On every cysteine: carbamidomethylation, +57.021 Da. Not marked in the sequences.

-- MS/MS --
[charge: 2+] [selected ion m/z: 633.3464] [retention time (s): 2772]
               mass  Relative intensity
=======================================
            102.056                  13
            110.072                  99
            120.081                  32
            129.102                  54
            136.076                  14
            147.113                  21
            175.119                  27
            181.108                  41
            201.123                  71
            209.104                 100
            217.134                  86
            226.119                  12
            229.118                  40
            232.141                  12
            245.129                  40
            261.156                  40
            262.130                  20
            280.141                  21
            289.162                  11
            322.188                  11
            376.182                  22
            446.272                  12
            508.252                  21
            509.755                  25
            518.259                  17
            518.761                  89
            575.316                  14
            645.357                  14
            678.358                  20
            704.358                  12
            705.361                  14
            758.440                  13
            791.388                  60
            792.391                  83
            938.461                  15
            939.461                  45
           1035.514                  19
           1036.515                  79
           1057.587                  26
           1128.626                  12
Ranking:
1. HAALDIGLVDNK (secure)
Explained intensity: 38%; Bond coverage: 9 of 11; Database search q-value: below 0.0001; Organism: Myxococcus xanthus; Neutral mass: 1264.678 Da
Peak annotations:
147.113	y1
261.156	y2
376.182	y3
645.357	y6
758.440	y7
1057.587	y10
1128.626	y11
209.104	b2
280.141	b3
508.252	b5
678.358	b7
129.102	y1-H2O
262.130	b3-H2O
181.108	a2
110.072	immonium H
Another precursor seems to contribute: VEPFSEETLGR [z=2] - y1 175.119, b2 229.118, y2 232.141, y4 446.272, y5 575.316, y6 704.358, y7 791.388, y8 938.461, y9 1035.514

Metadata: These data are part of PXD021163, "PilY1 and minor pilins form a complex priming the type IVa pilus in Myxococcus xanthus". Organism of origin: Myxococcus xanthus DK 1622. Sample details: strain: DK1622 derivative. Enzyme used for proteolysis: trypsin. MS used: Q Exactive.